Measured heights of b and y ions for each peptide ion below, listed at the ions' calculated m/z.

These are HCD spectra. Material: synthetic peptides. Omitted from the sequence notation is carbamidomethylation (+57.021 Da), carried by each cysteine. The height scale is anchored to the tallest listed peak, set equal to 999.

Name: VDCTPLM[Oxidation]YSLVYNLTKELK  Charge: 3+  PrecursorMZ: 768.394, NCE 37
1008.5724/999 y(8)
215.1026/732 b(2)
1107.6409/578 y(9)
618.3821/560 y(5)
845.5091/526 y(7)
1307.7570/457 y(11)
517.3344/430 y(4)
260.1969/376 y(2)
375.1333/359 b(3)
1470.8203/326 y(12)
1220.7249/322 y(10)
731.4662/296 y(6)
147.1128/255 y(1)
389.2395/242 y(3)
914.4999/136 y(15)++
809.4315/127 y(13)++
1617.8557/104 y(13)
686.3178/95 b(6)
504.7899/71 y(8)++
833.3532/65 b(7)
965.0237/55 y(16)++
865.9735/41 y(14)++
654.3821/41 y(11)++
735.9138/35 y(12)++
423.2582/31 y(7)++
1730.9397/29 y(14)
476.1810/26 b(4)
554.3240/24 y(9)++

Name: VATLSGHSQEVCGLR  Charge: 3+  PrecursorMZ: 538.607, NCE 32
722.3541/999 y(13)++
615.2882/660 y(11)++
757.8726/503 y(14)++
671.8303/432 y(12)++
171.1128/404 b(2)
948.4567/348 y(8)
543.2615/234 y(9)++
505.2551/223 y(4)
861.4247/185 y(7)
175.1190/159 y(1)
733.3661/158 y(6)
571.7722/157 y(10)++
604.3235/152 y(5)
272.1605/106 b(3)
1229.5691/80 y(11)
345.2245/66 y(3)
529.2980/59 b(6)

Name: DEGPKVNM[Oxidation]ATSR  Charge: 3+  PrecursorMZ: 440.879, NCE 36
363.1987/999 y(3)
434.2358/910 y(4)
245.0768/719 b(2)
175.1190/477 y(1)
695.3141/468 y(6)
262.1510/431 y(2)
794.3825/345 y(7)
740.3574/293 b(7)
510.2688/197 y(9)++
538.7795/186 y(10)++
581.2712/150 y(5)
626.3144/137 b(6)
922.4775/135 y(8)
461.7424/116 y(8)++
302.0983/90 b(3)
527.2460/30 b(5)

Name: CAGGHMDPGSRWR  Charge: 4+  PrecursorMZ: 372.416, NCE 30
379.7065/999 y(6)++
502.7402/53 y(8)++
381.1822/36 y(9)+++
175.1190/30 y(1)
419.1965/25 y(11)+++
437.2199/16 y(7)++
361.1983/14 y(2)
331.1801/14 y(5)++
400.1893/13 y(10)+++
758.4056/11 y(6)
232.0750/9 b(2)
628.2911/7 y(11)++
442.8755/7 y(12)+++
483.1769/7 b(5)
571.2697/6 y(9)++
599.7803/6 y(10)++
661.3528/6 y(5)
365.1258/5 b(7)++
302.6693/3 y(4)++

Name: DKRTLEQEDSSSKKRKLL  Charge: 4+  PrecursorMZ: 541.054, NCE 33
645.8724/999 y(11)++
523.8376/817 y(9)++
581.3511/784 y(10)++
709.9017/593 y(12)++
640.0287/363 y(16)+++
558.2700/352 b(9)++
372.2060/344 b(6)++
436.2352/245 b(7)++
774.4230/240 y(13)++
657.4770/219 y(5)
501.2780/216 b(4)
132.1019/215 y(1)
743.4046/210 b(6)
500.7565/189 b(8)++
677.3712/139 b(17)+++
639.6765/138 b(16)+++
307.6847/129 b(5)++
614.3621/126 b(5)
529.3820/112 y(4)
436.8056/102 y(7)++
480.3217/94 y(8)++
329.2421/84 y(5)++
393.2896/70 y(6)++
785.5720/54 y(6)
187.1441/52 y(3)++
473.6036/52 y(12)+++
871.4632/51 b(7)
516.6178/44 y(13)+++
682.7271/38 y(17)+++
245.1860/37 y(2)
544.9445/37 b(14)+++
244.1292/35 b(2)
373.2809/34 y(3)
200.6188/25 b(3)++
387.9032/20 y(10)+++

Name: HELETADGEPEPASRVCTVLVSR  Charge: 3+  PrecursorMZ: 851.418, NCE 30
1143.5734/999 y(21)++
267.1088/790 b(2)
878.9542/720 y(16)++
785.9221/717 y(14)++
1022.5100/553 y(19)++
936.4677/406 y(17)++
1208.0946/406 y(22)++
672.8745/394 y(12)++
1087.0314/302 y(20)++
380.1928/215 b(3)
971.9862/202 y(18)++
982.4113/194 b(9)
796.3472/173 b(7)
509.2354/141 b(4)

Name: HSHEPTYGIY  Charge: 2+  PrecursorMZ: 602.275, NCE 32
455.1961/999 b(8)++
909.3849/819 b(8)
491.1997/345 b(4)
182.0812/344 y(1)
1022.4690/145 b(9)
345.1537/106 b(6)++
426.6854/101 b(7)++
852.3635/94 b(7)
689.3002/86 b(6)
295.1652/85 y(2)
511.7382/62 b(9)++
225.0982/49 b(2)
362.1571/47 b(3)
294.6299/35 b(5)++
713.3505/23 y(6)
588.2525/16 b(5)
352.1867/8 y(3)
515.2500/7 y(4)

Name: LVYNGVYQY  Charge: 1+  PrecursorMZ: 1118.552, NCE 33
547.2875/999 b(5)
213.1598/858 b(2)
310.1397/432 y(2)
376.2231/347 b(3)
473.2031/254 y(3)
646.3559/225 b(6)
490.2660/121 b(4)
182.0812/57 y(1)
809.4192/35 b(7)
743.3359/27 y(6)

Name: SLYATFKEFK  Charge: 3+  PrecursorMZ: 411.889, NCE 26
517.2713/999 y(8)++
799.4349/578 y(6)
870.4720/314 y(7)
435.7396/302 y(7)++
294.1812/293 y(2)
400.2211/249 y(6)++
201.1234/223 b(2)
698.3872/195 y(5)
551.3188/114 y(4)
147.1128/101 y(1)
573.8134/79 y(9)++
423.2238/72 y(3)
349.6972/24 y(5)++
1033.5353/18 y(8)
406.2211/9 b(7)++
364.1867/6 b(3)